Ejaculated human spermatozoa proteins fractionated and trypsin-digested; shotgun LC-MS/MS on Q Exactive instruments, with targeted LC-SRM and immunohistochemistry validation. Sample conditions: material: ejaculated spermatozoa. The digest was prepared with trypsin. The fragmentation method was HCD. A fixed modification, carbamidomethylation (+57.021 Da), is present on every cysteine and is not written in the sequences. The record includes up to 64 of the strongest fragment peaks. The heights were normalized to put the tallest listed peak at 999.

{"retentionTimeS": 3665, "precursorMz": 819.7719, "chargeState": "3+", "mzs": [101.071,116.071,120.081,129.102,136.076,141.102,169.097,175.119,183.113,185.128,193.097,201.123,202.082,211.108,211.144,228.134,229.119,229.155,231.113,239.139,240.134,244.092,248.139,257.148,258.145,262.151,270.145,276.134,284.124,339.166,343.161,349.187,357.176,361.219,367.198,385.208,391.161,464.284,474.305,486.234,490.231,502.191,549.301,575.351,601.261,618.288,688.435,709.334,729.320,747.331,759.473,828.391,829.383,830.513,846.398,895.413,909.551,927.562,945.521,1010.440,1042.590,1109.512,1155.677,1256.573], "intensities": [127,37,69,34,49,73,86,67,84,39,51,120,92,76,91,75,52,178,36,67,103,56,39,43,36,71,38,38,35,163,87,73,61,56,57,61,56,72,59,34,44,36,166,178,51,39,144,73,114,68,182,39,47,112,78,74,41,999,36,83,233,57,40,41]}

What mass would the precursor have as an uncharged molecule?
From (m/z − 1.00728) × 3 we get 2456.294 Da.

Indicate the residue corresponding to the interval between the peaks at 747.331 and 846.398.
The difference is 99.067, which corresponds to valine (V), residue mass 99.068.

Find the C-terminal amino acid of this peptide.
Arginine [R].

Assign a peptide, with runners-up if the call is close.
EVQFNEVLAASNLDPAALTLVSR
Assignment confidence: secure

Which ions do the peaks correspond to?
175.119 (y1+), 262.151 (y2+), 361.219 (y3+), 474.305 (y4+), 575.351 (y5+), 688.435 (y6+), 759.473 (y7+), 830.513 (y8+), 927.562 (y9+), 464.284 (y9++), 1042.590 (y10+), 1155.677 (y11+), 229.119 (b2+), 357.176 (b3+), 618.288 (b5+), 747.331 (b6+), 846.398 (b7+), 909.551 (y9-H2O+), 211.108 (b2-H2O+), 339.166 (b3-H2O+), 486.234 (b4-H2O+), 601.261 (b5-NH3+), 729.320 (b6-H2O+), 828.391 (b7-H2O+), 201.123 (a2+), 141.102 (internal PA-CO), 169.097 (internal PA), 185.128 (internal LA), 202.082 (internal SN), 228.134 (internal VQ), 240.134 (internal PAA), 244.092 (internal NE), 248.139 (internal QF-CO), 276.134 (internal QF), 284.124 (internal DPA), 343.161 (internal NEV), 391.161 (internal FNE), 490.231 (internal FNEV), 101.071 (Q immonium), 120.081 (F immonium)

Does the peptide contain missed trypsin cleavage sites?
Zero.